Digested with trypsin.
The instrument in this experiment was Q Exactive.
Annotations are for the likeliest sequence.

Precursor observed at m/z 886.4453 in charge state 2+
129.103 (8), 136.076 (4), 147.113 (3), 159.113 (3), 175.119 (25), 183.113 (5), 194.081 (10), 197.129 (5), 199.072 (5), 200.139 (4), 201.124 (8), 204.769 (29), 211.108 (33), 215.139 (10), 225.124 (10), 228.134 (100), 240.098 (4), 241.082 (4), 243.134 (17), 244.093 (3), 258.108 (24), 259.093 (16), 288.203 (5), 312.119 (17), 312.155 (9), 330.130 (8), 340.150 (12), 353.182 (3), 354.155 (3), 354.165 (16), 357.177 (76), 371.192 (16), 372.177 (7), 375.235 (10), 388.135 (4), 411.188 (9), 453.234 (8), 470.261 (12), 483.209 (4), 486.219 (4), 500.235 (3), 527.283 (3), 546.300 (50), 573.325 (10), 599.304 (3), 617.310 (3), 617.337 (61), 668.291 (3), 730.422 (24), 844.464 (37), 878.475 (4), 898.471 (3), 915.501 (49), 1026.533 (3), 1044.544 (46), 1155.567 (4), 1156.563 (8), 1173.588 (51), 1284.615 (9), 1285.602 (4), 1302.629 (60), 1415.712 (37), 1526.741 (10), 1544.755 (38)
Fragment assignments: 175.119: y1 +R | 288.203: y2 +L | 375.235: y3 +S | 546.300: y5 +GN | 617.337: y6 +A | 730.422: y7 +L | 844.464: y8 +N | 915.501: y9 +A | 1044.544: y10 +E | 1173.588: y11 +E | 1302.629: y12 +E | 1415.712: y13 +L | 1544.755: y14 +E | 228.134: b2 +VQ | 357.177: b3 +E | 470.261: b4 +L | 599.304: b5 +E | 898.471: y9-NH3 | 1026.533: y10-H2O | 1156.563: y11-NH3 | 1284.615: y12-H2O | 1285.602: y12-NH3 | 1526.741: y14-H2O | 211.108: b2-NH3 | 340.150: b3-NH3 | 453.234: b4-NH3 | 200.139: a2 | 183.113: int. SL-H2O | 201.124: int. SL | 215.139: int. EL-CO | 225.124: int. EL-H2O | 240.098: int. QE-H2O | 241.082: int. EE-H2O | 243.134: int. EL | 258.108: int. QE | 259.093: int. EE | 312.119: int. EEA-H2O | 330.130: int. EEA | 353.182: int. QEL-H2O | 354.165: int. ELE-H2O | 371.192: int. QEL | 372.177: int. ELE | 388.135: int. EEE | 500.235: int. QELE
First choice: VQELEEEANLAGNSLR
Reliability: 99%
Precursor mass error: +0.7 ppm
Order not fixed by the main ion series: V1-Q2, G12-N13